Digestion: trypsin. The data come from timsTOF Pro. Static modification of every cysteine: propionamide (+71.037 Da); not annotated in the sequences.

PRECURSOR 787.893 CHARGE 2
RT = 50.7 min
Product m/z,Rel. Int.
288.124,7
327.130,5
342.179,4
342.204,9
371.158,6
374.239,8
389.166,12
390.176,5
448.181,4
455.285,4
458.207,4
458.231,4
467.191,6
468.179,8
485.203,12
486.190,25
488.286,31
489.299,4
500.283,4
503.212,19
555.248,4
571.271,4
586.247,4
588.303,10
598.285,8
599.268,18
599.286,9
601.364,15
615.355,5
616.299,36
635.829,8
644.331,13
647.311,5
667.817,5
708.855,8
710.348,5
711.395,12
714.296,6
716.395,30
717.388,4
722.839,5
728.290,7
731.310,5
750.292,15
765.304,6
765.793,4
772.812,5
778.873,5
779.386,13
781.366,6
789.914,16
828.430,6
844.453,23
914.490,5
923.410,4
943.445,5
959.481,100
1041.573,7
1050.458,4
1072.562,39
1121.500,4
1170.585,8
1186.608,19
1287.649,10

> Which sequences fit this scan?
- SAETNIDQDINNLK, 99%

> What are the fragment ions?
959.481 → y(8)
1072.562 → y(9)
616.299 → b(6)
488.286 → y(4)
716.395 → y(6)
486.190 → b(5)-17
844.453 → y(7)
503.212 → b(5)
1186.608 → y(10)
599.268 → b(6)-17
601.364 → y(5)
779.386 → parent-17^2
644.331 → y(11)^2
485.203 → b(5)-18
389.166 → b(4)
1287.649 → y(11)
588.303 → a(6)
708.855 → y(12)^2
635.829 → y(11)-17^2
598.285 → b(6)-18
374.239 → y(3)
288.124 → b(3)
714.296 → b(7)-17
371.158 → b(4)-18
778.873 → parent-18^2
731.310 → b(7)
342.179 → INN internal

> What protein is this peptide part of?
Dystonin (DST, Q03001), residues 6560 to 6573.